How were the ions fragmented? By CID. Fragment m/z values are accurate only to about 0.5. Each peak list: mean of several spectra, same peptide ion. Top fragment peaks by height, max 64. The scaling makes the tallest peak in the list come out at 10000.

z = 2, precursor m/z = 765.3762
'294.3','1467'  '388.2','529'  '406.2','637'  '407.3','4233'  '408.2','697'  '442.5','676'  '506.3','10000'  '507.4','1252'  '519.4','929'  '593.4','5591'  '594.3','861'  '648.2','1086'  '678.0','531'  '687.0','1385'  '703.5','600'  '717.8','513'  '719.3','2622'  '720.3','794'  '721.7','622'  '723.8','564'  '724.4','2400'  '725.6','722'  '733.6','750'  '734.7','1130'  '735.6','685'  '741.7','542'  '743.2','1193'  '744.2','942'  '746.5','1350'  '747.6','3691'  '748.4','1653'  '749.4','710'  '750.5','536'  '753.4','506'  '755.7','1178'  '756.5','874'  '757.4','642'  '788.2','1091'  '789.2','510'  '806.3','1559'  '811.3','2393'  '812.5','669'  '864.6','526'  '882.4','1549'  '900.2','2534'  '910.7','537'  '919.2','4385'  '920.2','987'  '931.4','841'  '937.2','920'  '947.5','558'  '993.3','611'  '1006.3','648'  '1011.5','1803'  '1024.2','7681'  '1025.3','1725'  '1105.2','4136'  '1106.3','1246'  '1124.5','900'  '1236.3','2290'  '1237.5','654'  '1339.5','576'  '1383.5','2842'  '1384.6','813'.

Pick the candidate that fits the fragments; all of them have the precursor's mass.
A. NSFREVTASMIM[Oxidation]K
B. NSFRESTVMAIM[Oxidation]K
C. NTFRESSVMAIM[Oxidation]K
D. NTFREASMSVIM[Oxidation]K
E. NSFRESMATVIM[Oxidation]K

(D)

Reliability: secure, 99%
Peak annotations:
294.3 y2
406.2 y7^2+
407.3 y3
408.2 y3 13C
506.3 y4
507.4 y4 13C
519.4 b4
593.4 y5
594.3 y5 13C
648.2 b5
719.3 b6
720.3 b6 13C
724.4 y6
725.6 y6 13C
788.2 b7-H2O
806.3 b7
811.3 y7
882.4 y8
937.2 b8
993.3 y9-H2O
1006.3 b9-H2O
1011.5 y9
1024.2 b9
1025.3 b9 13C
1383.5 b12
1384.6 b12 13C